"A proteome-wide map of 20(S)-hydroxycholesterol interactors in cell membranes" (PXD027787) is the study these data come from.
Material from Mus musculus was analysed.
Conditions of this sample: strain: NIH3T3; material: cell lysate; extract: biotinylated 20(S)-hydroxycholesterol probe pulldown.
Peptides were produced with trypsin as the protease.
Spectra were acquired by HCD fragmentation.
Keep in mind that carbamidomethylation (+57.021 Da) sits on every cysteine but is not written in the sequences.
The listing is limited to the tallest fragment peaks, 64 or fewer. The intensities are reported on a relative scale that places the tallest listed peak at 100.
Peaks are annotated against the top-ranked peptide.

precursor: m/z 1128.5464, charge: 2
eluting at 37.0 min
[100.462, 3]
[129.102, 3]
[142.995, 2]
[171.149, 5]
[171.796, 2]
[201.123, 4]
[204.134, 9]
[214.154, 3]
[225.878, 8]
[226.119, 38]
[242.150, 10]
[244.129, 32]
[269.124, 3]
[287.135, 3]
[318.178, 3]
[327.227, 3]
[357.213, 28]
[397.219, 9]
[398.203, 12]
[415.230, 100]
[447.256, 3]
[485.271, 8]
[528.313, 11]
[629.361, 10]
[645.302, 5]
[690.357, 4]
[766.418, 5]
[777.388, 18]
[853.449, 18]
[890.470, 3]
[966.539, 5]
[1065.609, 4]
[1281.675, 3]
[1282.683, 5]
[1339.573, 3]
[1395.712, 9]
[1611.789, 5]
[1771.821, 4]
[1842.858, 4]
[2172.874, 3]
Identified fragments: 129.10: y1-H2O; 201.12: int(IS); 204.13: y2; 214.15: int(LQ-CO); 226.12: b2-H2O; 242.15: int(LQ); 244.13: b2; 269.12: int(PNG); 318.18: y3; 357.21: b3; 397.22: y4-H2O; 398.20: y4-NH3; 415.23: y4; 485.27: b4; 528.31: y5; 629.36: y6; 645.30: b5; 766.42: y7; 853.45: y8; 966.54: y9; 1065.61: y10; 1281.68: y12; 1395.71: y13; 1611.79: y15; 1771.82: y16
Peptide candidates:
1. [+43.0058]-SILQCSENSEVISHTIPNGK, 0.90
Error: -3.1 ppm; Explained intensity: 83%; Bond coverage: 15 of 19; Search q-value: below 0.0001; Source protein: Sodium/myo-inositol cotransporter (Slc5a3, Q9JKZ2); Observed mass: 2255.078 Da